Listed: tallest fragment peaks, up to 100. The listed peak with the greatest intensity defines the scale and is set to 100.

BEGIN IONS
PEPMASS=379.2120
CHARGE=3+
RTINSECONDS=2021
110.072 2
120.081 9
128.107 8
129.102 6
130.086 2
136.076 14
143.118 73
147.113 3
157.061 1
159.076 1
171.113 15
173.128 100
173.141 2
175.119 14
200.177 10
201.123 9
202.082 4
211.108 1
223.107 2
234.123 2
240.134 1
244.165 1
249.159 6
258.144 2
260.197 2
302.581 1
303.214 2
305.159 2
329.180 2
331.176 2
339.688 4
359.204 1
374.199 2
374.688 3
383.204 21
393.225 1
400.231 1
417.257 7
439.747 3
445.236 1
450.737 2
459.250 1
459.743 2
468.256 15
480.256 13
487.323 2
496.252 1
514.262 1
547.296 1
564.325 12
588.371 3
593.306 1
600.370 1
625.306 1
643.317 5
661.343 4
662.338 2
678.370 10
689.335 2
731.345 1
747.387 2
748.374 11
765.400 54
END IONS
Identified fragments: 175.119 y_1 +R, 303.214 y_2 +K, 417.257 y_3 +N, 564.325 y_4 +F, 678.370 y_5 +N, 339.688 y_5^2, 765.400 y_6 +S, 383.204 y_6^2, 439.747 y_7^2 +I, 468.256 y_8^2 +G, 201.123 b_2 +SI, 258.144 b_3 +G, 400.231 y_3-NH3, 547.296 y_4-NH3, 661.343 y_5-NH3, 331.176 y_5-NH3^2, 747.387 y_6-H2O, 748.374 y_6-NH3, 374.199 y_6-H2O^2, 374.688 y_6-NH3^2, 459.250 y_8-H2O^2, 459.743 y_8-NH3^2, 240.134 b_3-H2O, 173.128 a_2, 143.118 internal IG-CO, 171.113 internal IG, 202.082 internal SN, 120.081 imm F
Plausible peptides:
* SIGISNFNKR (70%)
* SIGLSNFNKR (30%)

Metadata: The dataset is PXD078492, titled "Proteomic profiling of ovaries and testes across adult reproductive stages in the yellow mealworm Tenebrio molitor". The biological source of the sample is Tenebrio molitor. Conditions of this sample: material: ovary; time: 1 days post-eclosion. The proteins had been digested by trypsin. The instrument was Q Exactive HF, and the fragmentation method was HCD.